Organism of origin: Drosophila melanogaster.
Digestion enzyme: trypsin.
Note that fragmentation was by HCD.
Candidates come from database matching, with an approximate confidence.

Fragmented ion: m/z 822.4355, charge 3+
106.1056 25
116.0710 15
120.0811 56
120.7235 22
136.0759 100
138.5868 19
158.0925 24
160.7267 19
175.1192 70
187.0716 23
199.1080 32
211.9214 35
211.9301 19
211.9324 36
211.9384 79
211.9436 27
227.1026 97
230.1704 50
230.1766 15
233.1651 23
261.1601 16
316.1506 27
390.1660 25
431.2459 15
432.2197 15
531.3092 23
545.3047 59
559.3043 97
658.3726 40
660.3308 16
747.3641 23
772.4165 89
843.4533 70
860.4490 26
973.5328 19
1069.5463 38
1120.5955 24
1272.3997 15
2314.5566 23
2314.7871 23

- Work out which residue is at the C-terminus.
  Arginine (R)

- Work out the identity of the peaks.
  {"120.0811": "immonium F", "136.0759": "immonium Y", "158.0925": "y1-NH3", "175.1192": "y1", "187.0716": "int(GE)", "199.1080": "int(PE-CO)", "227.1026": "int(PE)", "230.1704": "whole tag", "233.1651": "int(IF-CO)", "261.1601": "int(IF)", "316.1506": "int(ISD)", "390.1660": "int(PEY)", "431.2459": "b2", "432.2197": "y4", "531.3092": "a3", "545.3047": "y5", "559.3043": "b3", "658.3726": "b4", "660.3308": "y6", "747.3641": "y7", "772.4165": "b5", "843.4533": "b6", "860.4490": "y8", "973.5328": "y9", "1069.5463": "b8", "1120.5955": "y10"}

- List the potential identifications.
  [TMT6plex]-SNQVNAPEYIFLISDLAGER, 0.99